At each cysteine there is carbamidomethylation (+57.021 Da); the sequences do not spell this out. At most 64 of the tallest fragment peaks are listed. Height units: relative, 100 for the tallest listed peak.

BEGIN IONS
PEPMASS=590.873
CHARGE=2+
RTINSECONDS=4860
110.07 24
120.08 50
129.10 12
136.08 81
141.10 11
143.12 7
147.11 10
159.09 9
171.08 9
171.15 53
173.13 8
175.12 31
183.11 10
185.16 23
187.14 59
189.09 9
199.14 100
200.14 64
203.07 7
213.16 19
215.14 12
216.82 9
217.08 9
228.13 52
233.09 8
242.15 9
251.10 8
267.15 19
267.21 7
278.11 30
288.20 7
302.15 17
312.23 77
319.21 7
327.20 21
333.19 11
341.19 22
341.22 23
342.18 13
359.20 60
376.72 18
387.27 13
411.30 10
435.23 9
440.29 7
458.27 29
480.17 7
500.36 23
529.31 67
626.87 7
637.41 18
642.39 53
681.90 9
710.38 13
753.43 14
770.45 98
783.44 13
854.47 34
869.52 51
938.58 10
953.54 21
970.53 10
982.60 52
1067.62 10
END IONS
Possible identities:
1) VVLVQLAVPSR: 99%
Calculated mass: 1179.7339 Da | Explained intensity: 59% | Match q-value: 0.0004 | Taxon: Phaffia rhodozyma | Neutral mass: 1179.731 Da | Order not shown by the fragments: P9-S10
What each peak is:
- 171.15: a2
- 175.12: y1
- 185.16: VL-CO internal
- 199.14: b2
- 200.14: VQ-CO internal
- 213.16: VL internal
- 228.13: VQ internal
- 242.15: QL internal
- 312.23: b3
- 341.19: y3-H2O
- 341.22: LVQ internal
- 342.18: y3-NH3
- 359.20: y3
- 376.72: y7-H2O^2
- 411.30: b4
- 440.29: VLVQ internal
- 458.27: y4
- 529.31: y5
- 642.39: y6
- 753.43: y7-NH3
- 770.45: y7
- 869.52: y8
- 982.60: y9

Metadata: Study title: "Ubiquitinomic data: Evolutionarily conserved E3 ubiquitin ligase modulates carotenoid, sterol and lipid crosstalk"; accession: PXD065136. Sampled organism(s): Phaffia rhodozyma. Sample details: strain: CBS 6938; genotype: wild type; material: cells; time: 12 h culture; extract: K-ε-GG ubiquitin remnant peptide enrichment. Digestion was done with trypsin. Peptides were fragmented with HCD and the spectra were recorded on Q Exactive HF-X.